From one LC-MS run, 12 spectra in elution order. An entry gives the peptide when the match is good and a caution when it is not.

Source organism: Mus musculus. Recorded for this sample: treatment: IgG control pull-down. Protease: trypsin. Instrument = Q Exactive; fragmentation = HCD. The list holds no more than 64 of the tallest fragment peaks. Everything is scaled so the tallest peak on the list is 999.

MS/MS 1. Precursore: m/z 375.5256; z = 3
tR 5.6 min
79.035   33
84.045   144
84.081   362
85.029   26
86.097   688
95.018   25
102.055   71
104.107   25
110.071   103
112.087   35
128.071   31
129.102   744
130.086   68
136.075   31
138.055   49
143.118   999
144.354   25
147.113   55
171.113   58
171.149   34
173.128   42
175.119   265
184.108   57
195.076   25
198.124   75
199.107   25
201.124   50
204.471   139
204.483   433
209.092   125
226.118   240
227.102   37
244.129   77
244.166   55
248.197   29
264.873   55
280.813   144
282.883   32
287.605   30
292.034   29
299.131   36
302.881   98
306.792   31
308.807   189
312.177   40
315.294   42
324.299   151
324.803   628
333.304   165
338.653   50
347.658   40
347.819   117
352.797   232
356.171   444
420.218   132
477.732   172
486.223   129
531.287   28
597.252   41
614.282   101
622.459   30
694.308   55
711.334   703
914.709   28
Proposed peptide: GIDKPQC[+71.0371]HR
Probability: 0.90
Alternatives: nothing close
Molecular formula: C46H77N17O14S
Mass error: -0.6 ppm
Intensity explained: 54%
Assignments: 175.119 -> y1 +R, 312.177 -> y2 +H, 486.223 -> y3 +C[+71.0371], 614.282 -> y4 +Q, 711.334 -> y5 +P, 356.171 -> y5^2, 420.218 -> y6^2 +K, 477.732 -> y7^2 +D, 171.113 -> b2 +GI, 597.252 -> y4-NH3, 299.131 -> y4-NH3^2, 694.308 -> y5-NH3, 347.658 -> y5-NH3^2, 199.107 -> b4-NH3^2, 143.118 -> a2, 198.124 -> internal PQ-CO, 226.118 -> internal PQ, 244.129 -> internal DK, 84.045 -> Q-NH3 immonium, 84.081 -> K-NH3 immonium, 86.097 -> L/I immonium, 110.071 -> H immonium, 112.087 -> R-NH3 immonium

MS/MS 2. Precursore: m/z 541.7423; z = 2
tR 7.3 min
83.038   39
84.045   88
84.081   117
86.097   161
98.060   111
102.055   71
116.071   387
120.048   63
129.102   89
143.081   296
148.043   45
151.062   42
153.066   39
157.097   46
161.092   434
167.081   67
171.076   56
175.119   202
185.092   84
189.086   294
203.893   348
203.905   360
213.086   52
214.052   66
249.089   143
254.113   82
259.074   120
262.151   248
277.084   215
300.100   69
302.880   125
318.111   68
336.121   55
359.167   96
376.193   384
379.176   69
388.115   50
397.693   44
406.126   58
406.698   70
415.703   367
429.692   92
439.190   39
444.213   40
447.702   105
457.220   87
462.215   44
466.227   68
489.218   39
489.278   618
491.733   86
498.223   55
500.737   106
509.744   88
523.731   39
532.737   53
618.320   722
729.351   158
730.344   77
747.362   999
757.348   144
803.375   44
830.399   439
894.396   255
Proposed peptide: STM[+15.9949]Q[+0.9840]ELNSR
Probability: 0.99
Alternatives: nothing close
Molecular formula: C41H71N13O19S
Mass error: -0.9 ppm
Intensity explained: 65%
Assignments: 175.119 -> y1 +R, 262.151 -> y2 +S, 376.193 -> y3 +N, 489.278 -> y4 +L, 618.320 -> y5 +E, 747.362 -> y6 +Q[+0.9840], 894.396 -> y7 +M[+15.9949], 447.702 -> y7^2, 498.223 -> y8^2 +T, 189.086 -> b2 +ST, 336.121 -> b3 +M[+15.9949], 359.167 -> y3-NH3, 729.351 -> y6-H2O, 830.399 -> y7-CH4SO, 415.703 -> y7-CH4SO^2, 439.190 -> y7-NH3^2, 466.227 -> y8-CH4SO^2, 489.218 -> y8-H2O^2, 171.076 -> b2-H2O, 318.111 -> b3-H2O, 161.092 -> a2, 509.744 -> prec-CH4SO^2, 532.737 -> prec-H2O^2, 249.089 -> internal TM[+15.9949], 277.084 -> internal M[+15.9949]Q[+0.9840], 388.115 -> internal M[+15.9949]Q[+0.9840]E-H2O, 406.126 -> internal M[+15.9949]Q[+0.9840]E, 84.045 -> E-H2O immonium, 86.097 -> L/I immonium, 102.055 -> E immonium

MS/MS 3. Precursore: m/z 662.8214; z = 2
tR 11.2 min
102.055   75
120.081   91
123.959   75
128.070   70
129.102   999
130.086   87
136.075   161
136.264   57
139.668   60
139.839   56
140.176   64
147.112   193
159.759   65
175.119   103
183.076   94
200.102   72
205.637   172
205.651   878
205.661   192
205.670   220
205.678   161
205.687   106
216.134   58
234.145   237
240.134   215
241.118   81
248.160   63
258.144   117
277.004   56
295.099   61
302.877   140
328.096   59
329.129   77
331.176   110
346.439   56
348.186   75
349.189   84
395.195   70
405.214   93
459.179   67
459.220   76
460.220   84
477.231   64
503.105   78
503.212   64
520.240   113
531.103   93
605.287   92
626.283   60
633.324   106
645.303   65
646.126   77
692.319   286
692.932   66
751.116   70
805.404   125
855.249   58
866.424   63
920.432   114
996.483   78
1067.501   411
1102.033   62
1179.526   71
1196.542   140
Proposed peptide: KEFDISQQ[+0.9840]NSK
Probability: 0.75
Alternatives: KEFDISQ[+0.9840]QNSK (0.15); KEFDISQQN[+0.9840]SK (0.10)
Assignments (top candidate): 147.112 -> y1 +K, 234.145 -> y2 +S, 348.186 -> y3 +N, 477.231 -> y4 +Q[+0.9840], 605.287 -> y5 +Q, 692.319 -> y6 +S, 805.404 -> y7 +I, 920.432 -> y8 +D, 1067.501 -> y9 +F, 1196.542 -> y10 +E, 258.144 -> b2 +KE, 405.214 -> b3 +F, 520.240 -> b4 +D, 633.324 -> b5 +I, 129.102 -> y1-H2O, 130.086 -> y1-NH3, 216.134 -> y2-H2O, 459.220 -> y4-H2O, 1179.526 -> y10-NH3, 240.134 -> b2-H2O, 241.118 -> b2-NH3, 503.212 -> b4-NH3, 102.055 -> E immonium, 120.081 -> F immonium

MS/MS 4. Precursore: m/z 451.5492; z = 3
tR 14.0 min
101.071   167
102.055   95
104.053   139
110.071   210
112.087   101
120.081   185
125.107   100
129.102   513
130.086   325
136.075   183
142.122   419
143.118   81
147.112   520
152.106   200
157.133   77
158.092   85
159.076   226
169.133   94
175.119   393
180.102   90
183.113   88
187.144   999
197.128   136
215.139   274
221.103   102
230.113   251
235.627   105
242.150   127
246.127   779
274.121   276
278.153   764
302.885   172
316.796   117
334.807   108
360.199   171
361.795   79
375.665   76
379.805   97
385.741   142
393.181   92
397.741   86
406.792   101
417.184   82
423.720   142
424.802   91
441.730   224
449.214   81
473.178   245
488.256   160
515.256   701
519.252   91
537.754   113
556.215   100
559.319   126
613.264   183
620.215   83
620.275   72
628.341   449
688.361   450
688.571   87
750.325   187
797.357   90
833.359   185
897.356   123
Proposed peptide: LTGAIM[+15.9949]HYGN[+0.9840]MK
Probability: 0.98
Alternatives: nothing close
Molecular formula: C58H93N15O18S2
Mass error: -0.5 ppm
Intensity explained: 42%
Assignments: 147.112 -> y1 +K, 278.153 -> y2 +M, 393.181 -> y3 +N[+0.9840], 613.264 -> y5 +YG, 750.325 -> y6 +H, 375.665 -> y6^2, 897.356 -> y7 +M[+15.9949], 620.275 -> y11^2, 215.139 -> b2 +LT, 129.102 -> y1-H2O, 130.086 -> y1-NH3, 833.359 -> y7-CH4SO, 197.128 -> b2-H2O, 187.144 -> a2, 230.113 -> internal TGA, 242.150 -> internal GAI, 473.178 -> internal HYGN[+0.9840], 104.053 -> M immonium, 110.071 -> H immonium, 136.075 -> Y immonium

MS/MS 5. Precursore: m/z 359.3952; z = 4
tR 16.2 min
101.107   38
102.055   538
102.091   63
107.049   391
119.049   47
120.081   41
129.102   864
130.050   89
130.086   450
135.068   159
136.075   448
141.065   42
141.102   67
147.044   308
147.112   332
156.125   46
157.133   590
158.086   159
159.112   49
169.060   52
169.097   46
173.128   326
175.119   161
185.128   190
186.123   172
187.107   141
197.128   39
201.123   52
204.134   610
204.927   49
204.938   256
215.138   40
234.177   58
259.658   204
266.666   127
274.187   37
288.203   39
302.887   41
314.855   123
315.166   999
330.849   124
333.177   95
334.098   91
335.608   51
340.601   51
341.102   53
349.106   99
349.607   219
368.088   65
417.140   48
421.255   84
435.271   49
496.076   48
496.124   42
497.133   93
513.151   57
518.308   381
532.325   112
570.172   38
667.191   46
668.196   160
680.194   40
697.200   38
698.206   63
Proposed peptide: ALEESNYELEGK with an iron(III) ion in place of three protons (+52.911 Da) (unlocalised)
Probability: 0.90
Alternatives: nothing close
Assignments: 147.112 -> y1 +K, 204.134 -> y2 +G, 333.177 -> y3 +E, 185.128 -> b2 +AL, 496.124 -> b4 +EE[+52.9115], 697.200 -> b6 +SN, 129.102 -> y1-H2O, 130.086 -> y1-NH3, 186.123 -> y2-H2O, 187.107 -> y2-NH3, 315.166 -> y3-H2O, 158.086 -> y3-H2O^2, 157.133 -> a2, 101.107 -> K immonium, 102.055 -> E immonium, 136.075 -> Y immonium

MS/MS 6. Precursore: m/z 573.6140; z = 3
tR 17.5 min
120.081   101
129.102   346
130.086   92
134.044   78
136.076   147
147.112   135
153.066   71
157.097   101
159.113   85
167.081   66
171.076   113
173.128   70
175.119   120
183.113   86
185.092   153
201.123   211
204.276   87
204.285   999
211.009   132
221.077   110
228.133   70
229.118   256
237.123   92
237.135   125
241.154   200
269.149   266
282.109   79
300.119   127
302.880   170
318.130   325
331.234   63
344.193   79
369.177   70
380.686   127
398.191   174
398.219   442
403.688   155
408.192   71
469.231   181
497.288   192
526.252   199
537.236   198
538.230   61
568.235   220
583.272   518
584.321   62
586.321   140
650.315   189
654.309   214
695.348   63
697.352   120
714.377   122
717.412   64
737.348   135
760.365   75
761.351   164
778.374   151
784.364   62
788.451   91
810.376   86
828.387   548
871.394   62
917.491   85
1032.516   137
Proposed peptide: [+26.0157]-LEEAGGATSVQIEM[+15.9949]NK
Probability: 0.90
Alternatives: nothing close
Mass error: +0.5 ppm
Intensity explained: 37%
Assignments: 147.112 -> y1 +K, 408.192 -> y3 +M[+15.9949]N, 537.236 -> y4 +E, 650.315 -> y5 +I, 778.374 -> y6 +Q, 269.149 -> b2 +[+26.0157]-LE, 398.191 -> b3 +E, 469.231 -> b4 +A, 526.252 -> b5 +G, 583.272 -> b6 +G, 654.309 -> b7 +A, 129.102 -> y1-H2O, 130.086 -> y1-NH3, 344.193 -> y3-CH4SO, 586.321 -> y5-CH4SO, 714.377 -> y6-CH4SO, 760.365 -> y6-H2O, 761.351 -> y6-NH3, 380.686 -> y6-H2O^2, 737.348 -> b8-H2O, 241.154 -> a2

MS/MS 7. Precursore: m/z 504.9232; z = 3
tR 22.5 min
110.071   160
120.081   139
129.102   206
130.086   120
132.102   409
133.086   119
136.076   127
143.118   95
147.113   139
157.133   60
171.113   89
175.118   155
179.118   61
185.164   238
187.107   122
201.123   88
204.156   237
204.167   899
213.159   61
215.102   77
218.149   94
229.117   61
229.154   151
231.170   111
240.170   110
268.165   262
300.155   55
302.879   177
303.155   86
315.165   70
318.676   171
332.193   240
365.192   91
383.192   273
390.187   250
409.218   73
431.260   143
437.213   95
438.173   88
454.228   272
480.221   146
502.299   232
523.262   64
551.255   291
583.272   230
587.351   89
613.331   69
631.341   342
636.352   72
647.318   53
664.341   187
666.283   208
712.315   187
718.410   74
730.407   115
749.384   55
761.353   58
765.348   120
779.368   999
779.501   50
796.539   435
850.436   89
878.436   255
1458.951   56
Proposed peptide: [+26.0157]-LQDAEEAVEAVNAK
Probability: 0.90
Alternatives: nothing close
Mass error: +0.7 ppm
Intensity explained: 30%
Assignments: 147.113 -> y1 +K, 218.149 -> y2 +A, 332.193 -> y3 +N, 431.260 -> y4 +V, 502.299 -> y5 +A, 631.341 -> y6 +E, 730.407 -> y7 +V, 268.165 -> b2 +[+26.0157]-LQ, 383.192 -> b3 +D, 454.228 -> b4 +A, 583.272 -> b5 +E, 712.315 -> b6 +E, 129.102 -> y1-H2O, 130.086 -> y1-NH3, 201.123 -> y2-NH3, 315.165 -> y3-NH3, 613.331 -> y6-H2O, 240.170 -> a2, 300.155 -> internal EAV

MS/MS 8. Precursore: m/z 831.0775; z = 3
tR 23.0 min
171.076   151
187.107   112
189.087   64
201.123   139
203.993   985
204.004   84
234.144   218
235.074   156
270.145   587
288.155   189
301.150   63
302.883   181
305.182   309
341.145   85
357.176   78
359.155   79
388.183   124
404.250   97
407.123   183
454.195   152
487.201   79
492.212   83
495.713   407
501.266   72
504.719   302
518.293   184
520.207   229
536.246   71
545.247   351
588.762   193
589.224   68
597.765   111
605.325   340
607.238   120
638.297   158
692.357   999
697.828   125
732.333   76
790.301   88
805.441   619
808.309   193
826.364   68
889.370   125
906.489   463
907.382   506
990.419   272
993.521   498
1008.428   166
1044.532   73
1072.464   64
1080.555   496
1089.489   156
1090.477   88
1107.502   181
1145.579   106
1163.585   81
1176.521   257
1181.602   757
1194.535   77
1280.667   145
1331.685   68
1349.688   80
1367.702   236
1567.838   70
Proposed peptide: GEPGYSEGARPGPPGPKGDPGLPGDK picked at isotope +2
Probability: 0.50
Alternatives: something unlisted (0.50)
Assignments: 1080.555 -> y11, 1331.685 -> y14 +PPG, 993.521 -> y21^2, 341.145 -> b4, 301.150 -> y3-H2O

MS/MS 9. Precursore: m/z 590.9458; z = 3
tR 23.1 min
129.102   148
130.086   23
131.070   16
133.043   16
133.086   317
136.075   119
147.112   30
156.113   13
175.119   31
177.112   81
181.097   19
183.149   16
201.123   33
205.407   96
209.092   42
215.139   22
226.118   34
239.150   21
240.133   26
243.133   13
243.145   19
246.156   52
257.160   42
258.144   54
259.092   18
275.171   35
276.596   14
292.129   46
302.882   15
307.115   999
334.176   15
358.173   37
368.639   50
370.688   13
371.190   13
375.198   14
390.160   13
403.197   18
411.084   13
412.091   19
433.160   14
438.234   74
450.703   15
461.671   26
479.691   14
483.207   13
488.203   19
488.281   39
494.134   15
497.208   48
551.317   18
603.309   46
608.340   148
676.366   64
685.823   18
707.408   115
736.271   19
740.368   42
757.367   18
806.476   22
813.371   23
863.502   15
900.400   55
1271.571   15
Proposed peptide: NKDPLNETVVGLYQK + an iron(III) ion in place of three protons (+52.911 Da) (site open)
Probability: 0.90
Alternatives: nothing close
Assignments: 147.112 -> y1 +K, 275.171 -> y2 +Q, 438.234 -> y3 +Y, 551.317 -> y4 +L, 608.340 -> y5 +G, 707.408 -> y6 +V, 806.476 -> y7 +V, 243.145 -> b2 +NK, 411.084 -> b3 +D[+52.9115], 129.102 -> y1-H2O, 130.086 -> y1-NH3, 257.160 -> y2-H2O, 258.144 -> y2-NH3, 226.118 -> b2-NH3, 334.176 -> internal GLY, 136.075 -> Y immonium

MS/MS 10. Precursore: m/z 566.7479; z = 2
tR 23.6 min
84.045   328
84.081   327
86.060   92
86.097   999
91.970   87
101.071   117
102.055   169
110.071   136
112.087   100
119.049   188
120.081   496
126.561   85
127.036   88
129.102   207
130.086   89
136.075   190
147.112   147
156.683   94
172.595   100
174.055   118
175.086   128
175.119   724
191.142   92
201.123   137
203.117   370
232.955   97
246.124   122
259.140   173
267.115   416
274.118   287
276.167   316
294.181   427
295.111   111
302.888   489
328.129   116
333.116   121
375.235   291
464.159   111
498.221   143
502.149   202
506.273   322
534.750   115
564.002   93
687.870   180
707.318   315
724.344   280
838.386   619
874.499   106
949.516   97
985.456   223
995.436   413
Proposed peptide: M[+15.9949]FNW[+31.9898]MVTR
Probability: 0.90
Alternatives: nothing close
Molecular formula: C49H73N13O14S2
Mass error: -2.5 ppm
Intensity explained: 39%
Assignments: 175.119 -> y1 +R, 276.167 -> y2 +T, 375.235 -> y3 +V, 506.273 -> y4 +M, 724.344 -> y5 +W[+31.9898], 838.386 -> y6 +N, 985.456 -> y7 +F, 295.111 -> b2 +M[+15.9949]F, 259.140 -> y2-NH3, 707.318 -> y5-NH3, 267.115 -> a2, 534.750 -> prec-CH4SO^2, 464.159 -> internal NW[+31.9898]M, 112.087 -> R-NH3 immonium, 120.081 -> F immonium

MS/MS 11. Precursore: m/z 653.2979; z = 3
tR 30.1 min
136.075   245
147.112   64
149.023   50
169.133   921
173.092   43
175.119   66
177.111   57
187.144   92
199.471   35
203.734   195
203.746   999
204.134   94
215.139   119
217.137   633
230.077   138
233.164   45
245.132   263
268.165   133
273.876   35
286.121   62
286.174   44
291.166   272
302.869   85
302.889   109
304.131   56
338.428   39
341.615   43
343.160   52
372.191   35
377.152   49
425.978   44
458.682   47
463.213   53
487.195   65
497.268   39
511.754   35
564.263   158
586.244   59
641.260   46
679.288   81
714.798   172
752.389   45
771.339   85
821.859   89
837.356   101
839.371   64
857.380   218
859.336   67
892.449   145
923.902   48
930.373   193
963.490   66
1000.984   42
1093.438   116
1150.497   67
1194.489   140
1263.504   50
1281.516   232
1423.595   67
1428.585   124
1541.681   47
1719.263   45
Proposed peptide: LMATLFSTYASADTGDSGK with a sodium ion in place of a proton (+21.982 Da); the site is not settled
Probability: 0.90
Alternatives: nothing close
Assignments: 147.112 -> y1 +K, 204.134 -> y2 +G, 291.166 -> y3 +S, 463.213 -> y5 +GD, 564.263 -> y6 +T, 859.336 -> y9 +SAD[+21.9819], 930.373 -> y10 +A, 1093.438 -> y11 +Y, 1194.489 -> y12 +T, 1281.516 -> y13 +S, 641.260 -> y13^2, 1428.585 -> y14 +F, 714.798 -> y14^2, 1541.681 -> y15 +L, 771.339 -> y15^2, 821.859 -> y16^2 +T, 857.380 -> y17^2 +A, 245.132 -> b2 +LM, 1263.504 -> y13-H2O, 217.137 -> a2, 173.092 -> internal AT, 187.144 -> internal TL-CO, 215.139 -> internal TL, 268.165 -> internal ATL-H2O, 286.121 -> internal MAT-H2O, 286.174 -> internal ATL, 304.131 -> internal MAT, 136.075 -> Y immonium

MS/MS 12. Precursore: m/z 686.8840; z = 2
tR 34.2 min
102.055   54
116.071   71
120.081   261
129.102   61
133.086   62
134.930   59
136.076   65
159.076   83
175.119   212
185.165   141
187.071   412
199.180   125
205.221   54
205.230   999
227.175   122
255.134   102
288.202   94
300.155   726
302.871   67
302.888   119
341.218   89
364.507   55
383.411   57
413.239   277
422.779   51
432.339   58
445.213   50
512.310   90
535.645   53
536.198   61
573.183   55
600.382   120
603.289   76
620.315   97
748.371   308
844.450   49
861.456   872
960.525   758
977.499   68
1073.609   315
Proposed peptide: DALLVIQW[+31.9898]NIR
Probability: 0.90
Alternatives: nothing close
Molecular formula: C62H101N17O18
Mass error: +1.7 ppm
Intensity explained: 63%
Assignments: 175.119 -> y1 +R, 288.202 -> y2 +I, 620.315 -> y4 +W[+31.9898]N, 748.371 -> y5 +Q, 861.456 -> y6 +I, 960.525 -> y7 +V, 1073.609 -> y8 +L, 187.071 -> b2 +DA, 300.155 -> b3 +L, 413.239 -> b4 +L, 512.310 -> b5 +V, 603.289 -> y4-NH3, 159.076 -> a2, 199.180 -> internal LL-CO, 227.175 -> internal LL, 341.218 -> internal VIQ